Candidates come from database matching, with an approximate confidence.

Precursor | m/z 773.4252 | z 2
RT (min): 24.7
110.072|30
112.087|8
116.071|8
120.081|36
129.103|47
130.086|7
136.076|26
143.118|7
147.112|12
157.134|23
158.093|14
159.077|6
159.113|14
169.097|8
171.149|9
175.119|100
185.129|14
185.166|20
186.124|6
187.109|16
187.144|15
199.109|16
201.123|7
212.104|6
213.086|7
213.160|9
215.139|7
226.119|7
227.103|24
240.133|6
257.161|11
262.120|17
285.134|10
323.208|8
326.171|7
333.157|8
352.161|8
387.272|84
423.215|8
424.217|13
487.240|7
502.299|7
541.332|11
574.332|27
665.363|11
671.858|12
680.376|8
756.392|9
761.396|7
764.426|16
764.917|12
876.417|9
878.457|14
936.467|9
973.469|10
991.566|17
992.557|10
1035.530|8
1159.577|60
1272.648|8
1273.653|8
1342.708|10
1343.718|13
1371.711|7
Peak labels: y1 +R = 175.119 | y3 +IV = 387.272 | y4 +D = 502.299 | y5 +Y = 665.363 | y6 +V = 764.426 | y7 +N = 878.457 | y8 +L = 991.566 | y9++ +R = 574.332 | y11++ +PD = 680.376 | b2 +VS = 187.109 | b10 = 1159.577 | b11 +I = 1272.648 | b12 +V = 1371.711 | y1-NH3 = 158.093 | y2-NH3 = 257.161 | y11-NH3 = 1342.708 | y11-NH3++ = 671.858 | b2-H2O = 169.097 | b6-NH3++ = 326.171 | a2 = 159.113 | precursor-NH3++ = 764.917 | int. IV-CO = 185.166 | int. PD = 213.086 | int. IV = 213.160 | R-NH3 immonium = 112.087 | Y immonium = 136.076 | b11 M+1 = 1273.653 | y11-NH3 M+1 = 1343.718
Proposed peptide: VSPDRLNVYDIVR
P(correct): 0.99
Chemical formula: C68H112N20O21; Calculated monoisotopic mass: 1544.8311 Da; Matched intensity: 55%; Bond coverage: 10 of 12; From protein: Large ribosomal subunit protein uL4 (rplD, A0A0K2G9L7); Protein's organism: Nitrospira moscoviensis; Observed mass: 1544.836 Da; Order taken from the database: V1-S2, P3-D4

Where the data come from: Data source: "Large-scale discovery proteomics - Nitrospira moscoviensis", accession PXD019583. Sample species: Nitrospira moscoviensis. Experimental condition: strain: M-1; genome: NZ_CP011801.1; material: cells; medium: NOB mineral salts medium with nitrite; setting: membrane bioreactor, steady state; extract: membrane protein fraction (DDM solubilised). Proteolysis: trypsin. Spectra were acquired on Q Exactive.